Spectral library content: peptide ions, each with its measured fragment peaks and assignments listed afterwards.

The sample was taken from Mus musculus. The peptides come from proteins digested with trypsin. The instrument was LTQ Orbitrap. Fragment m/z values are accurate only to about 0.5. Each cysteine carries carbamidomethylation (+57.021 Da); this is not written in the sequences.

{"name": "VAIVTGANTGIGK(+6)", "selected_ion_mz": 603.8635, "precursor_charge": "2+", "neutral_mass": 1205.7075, "mz": [210.20, 284.18, 345.20, 365.38, 383.15, 433.42, 461.73, 466.09, 472.82, 481.38, 483.97, 493.40, 505.34, 509.61, 518.55, 530.31, 531.27, 532.25, 535.67, 546.74, 549.48, 558.95, 560.21, 561.33, 567.55, 568.40, 572.10, 573.11, 573.99, 576.35, 577.92, 579.40, 580.37, 581.31, 583.58, 585.41, 586.39, 588.12, 589.14, 590.12, 591.32, 592.30, 593.65, 594.59, 595.38, 666.38, 687.60, 721.29, 723.34, 725.43, 743.67, 746.13, 782.42, 823.26, 824.34, 835.39, 844.51, 853.37, 922.31, 923.38, 980.40, 997.37, 1008.04, 1036.32], "abundance": [6, 5, 11, 5, 8, 8, 5, 7, 6, 5, 9, 6, 5, 10, 38, 7, 14, 9, 6, 5, 6, 11, 4, 6, 26, 5, 5, 9, 7, 6, 7, 8, 8, 10, 5, 60, 34, 5, 13, 8, 16, 12, 16, 100, 21, 5, 4, 7, 29, 7, 6, 6, 7, 7, 44, 4, 6, 7, 14, 21, 5, 20, 5, 9], "annotation": ["y2", "b3", "", "", "b4", "", "", "b5-H2O", "", "", "b5", "", "", "", "y11²⁺", "", "", "", "", "", "", "", "", "", "", "", "", "", "", "", "", "", "", "", "", "", "", "", "", "", "", "", "", "precursor-H2O²⁺", "", "y7", "", "", "y8", "", "", "", "", "", "y9", "", "", "", "", "y10", "b11-NH3", "b11", "", "y11 or b12-H2O"]}
Conf.: 99%

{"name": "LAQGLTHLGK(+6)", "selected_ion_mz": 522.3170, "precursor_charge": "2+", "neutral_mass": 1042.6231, "mz": [157.20, 185.08, 210.21, 313.20, 323.45, 370.27, 412.50, 421.64, 422.47, 430.26, 430.95, 448.41, 449.37, 450.22, 455.28, 456.52, 460.28, 465.80, 466.43, 471.02, 483.34, 485.39, 486.17, 491.19, 491.99, 497.80, 500.26, 503.43, 504.62, 505.40, 506.76, 508.86, 509.77, 510.52, 512.46, 513.30, 514.00, 543.61, 561.42, 562.53, 566.25, 575.76, 584.35, 620.13, 633.24, 674.40, 703.55, 713.51, 721.49, 722.52, 730.86, 731.53, 732.53, 834.52, 835.60, 841.62, 842.58, 843.65, 858.47, 859.60, 860.59, 891.44, 892.51, 930.68], "abundance": [1, 4, 5, 3, 6, 2, 6, 100, 11, 19, 4, 3, 2, 1, 2, 1, 6, 17, 6, 2, 3, 3, 4, 2, 2, 2, 3, 4, 10, 2, 1, 2, 1, 2, 4, 16, 13, 1, 16, 2, 1, 1, 2, 1, 2, 6, 1, 3, 7, 1, 7, 36, 8, 13, 4, 3, 8, 2, 3, 8, 2, 4, 1, 1], "annotation": ["", "b2", "y2", "b3", "", "", "", "y8-H2O²⁺", "", "y8²⁺", "", "", "", "", "", "", "y4", "y9²⁺", "", "", "b5", "", "", "", "", "", "", "", "", "", "", "", "", "", "", "precursor-H2O²⁺", "", "", "y5", "y5+i", "", "", "b6", "", "", "y6", "", "y7-H2O", "b7", "b7+i", "", "y7", "y7+i", "b8", "b8+i", "y8-H2O", "y8-NH3", "y8-NH3+i", "", "y8", "y8+i", "b9", "b9+i", ""]}
Conf.: 99%